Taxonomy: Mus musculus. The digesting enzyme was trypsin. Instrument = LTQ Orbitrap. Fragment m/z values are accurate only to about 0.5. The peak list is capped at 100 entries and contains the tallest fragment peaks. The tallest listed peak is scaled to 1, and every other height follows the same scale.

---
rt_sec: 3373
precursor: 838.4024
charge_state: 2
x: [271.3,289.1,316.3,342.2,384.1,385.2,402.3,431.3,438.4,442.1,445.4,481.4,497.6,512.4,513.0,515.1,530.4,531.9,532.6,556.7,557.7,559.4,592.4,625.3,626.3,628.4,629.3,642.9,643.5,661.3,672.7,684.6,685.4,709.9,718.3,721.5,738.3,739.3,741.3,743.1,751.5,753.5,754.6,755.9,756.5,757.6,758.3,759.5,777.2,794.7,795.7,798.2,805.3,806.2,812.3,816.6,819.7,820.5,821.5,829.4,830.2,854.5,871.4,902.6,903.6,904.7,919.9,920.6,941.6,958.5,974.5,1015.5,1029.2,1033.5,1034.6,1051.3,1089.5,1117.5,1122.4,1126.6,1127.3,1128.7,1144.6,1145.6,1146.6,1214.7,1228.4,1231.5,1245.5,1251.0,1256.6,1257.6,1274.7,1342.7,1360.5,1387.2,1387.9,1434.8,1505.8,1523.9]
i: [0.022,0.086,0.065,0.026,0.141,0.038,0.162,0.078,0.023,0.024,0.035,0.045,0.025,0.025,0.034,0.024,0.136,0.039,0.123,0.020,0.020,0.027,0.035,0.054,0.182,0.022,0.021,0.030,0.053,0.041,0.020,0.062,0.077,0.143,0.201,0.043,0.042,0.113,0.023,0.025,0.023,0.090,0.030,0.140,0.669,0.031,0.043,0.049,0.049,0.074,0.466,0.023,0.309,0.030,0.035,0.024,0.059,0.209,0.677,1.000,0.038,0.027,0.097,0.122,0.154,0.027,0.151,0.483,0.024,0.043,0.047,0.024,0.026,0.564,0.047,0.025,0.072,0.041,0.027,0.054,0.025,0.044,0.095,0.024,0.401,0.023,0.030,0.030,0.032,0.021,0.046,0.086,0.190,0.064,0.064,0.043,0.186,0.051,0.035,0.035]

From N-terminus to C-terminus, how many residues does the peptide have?
14 residues.

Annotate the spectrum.
271.3 b2-H2O+ | 289.1 b2+ | 316.3 y2+ | 384.1 b3-H2O+ | 402.3 b3+ | 445.4 y3+ | 512.4 b4-H2O+ | 530.4 b4+ | 532.6 y4+ | 625.3 b5-H2O+ | 626.3 b5-NH3+ | 661.3 y5+ | 718.3 y6+ | 739.3 b6-NH3+ | 756.5 b6+ | 757.6 b6+ isotope | 805.3 y7+ | 806.2 y7+ isotope | 829.4 p-H2O++ | 854.5 b7-NH3+ | 871.4 b7+ | 902.6 y8-H2O+ | 920.6 y8+ | 941.6 b8-NH3+ | 958.5 b8+ | 1033.5 y9+ | 1034.6 y9+ isotope | 1126.6 b10-H2O+ | 1128.7 y10-H2O+ | 1144.6 b10+ | 1145.6 b10+ isotope | 1146.6 y10+ | 1214.7 b11-NH3+ | 1256.6 y11-H2O+ | 1257.6 y11-NH3+ | 1274.7 y11+ | 1342.7 b12-H2O+ | 1387.9 y12+ | 1505.8 b13-H2O+ | 1523.9 b13+

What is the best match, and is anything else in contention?
C[Carbamidomethyl]QLQLLDSGESEYK[Label:13C(6)]
Confidence: 0.99

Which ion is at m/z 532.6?
The peak at m/z 532.6 is y4+: the last 4 residues (SEYK), charge 1+.

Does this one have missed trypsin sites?
No, none.